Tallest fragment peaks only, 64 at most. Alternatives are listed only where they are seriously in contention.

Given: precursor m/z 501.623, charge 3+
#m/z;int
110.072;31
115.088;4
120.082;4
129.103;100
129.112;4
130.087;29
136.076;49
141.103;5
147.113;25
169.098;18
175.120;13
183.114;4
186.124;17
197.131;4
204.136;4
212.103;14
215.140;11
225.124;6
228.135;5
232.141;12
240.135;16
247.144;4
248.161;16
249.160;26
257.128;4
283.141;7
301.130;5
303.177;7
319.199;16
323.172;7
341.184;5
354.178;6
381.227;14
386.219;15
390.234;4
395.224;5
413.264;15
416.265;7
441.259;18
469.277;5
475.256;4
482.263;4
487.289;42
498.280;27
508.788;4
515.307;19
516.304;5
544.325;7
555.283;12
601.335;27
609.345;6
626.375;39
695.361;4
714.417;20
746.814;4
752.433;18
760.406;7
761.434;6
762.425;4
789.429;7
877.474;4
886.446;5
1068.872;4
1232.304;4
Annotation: 147.113 y1, 248.161 y2, 319.199 y3, 390.234 y4, 487.289 y5, 601.335 y6, 714.417 y7, 877.474 y8, 441.259 b4, 498.280 b5, 626.375 b6, 395.224 b7^2, 508.788 b9^2, 129.103 y1-H2O, 130.087 y1-NH3, 469.277 y5-H2O, 609.345 b6-NH3, 386.219 b7-H2O^2, 129.112 a1, 413.264 a4, 141.103 int PA-CO, 169.098 int PA, 186.124 int GK, 212.103 int NP, 228.135 int IN, 240.135 int PAA, 283.141 int NPA, 341.184 int PAAT, 354.178 int NPAA, 136.076 imm. Y
Putative peptide: RQGVGKYINPAATK, very high
Mods: none; Molecular formula: C66H111N21O19; Matched intensity: 67%; Cleavages seen: 10 of 13

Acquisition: The biological material was derived from Homo sapiens. Fragmentation type: HCD.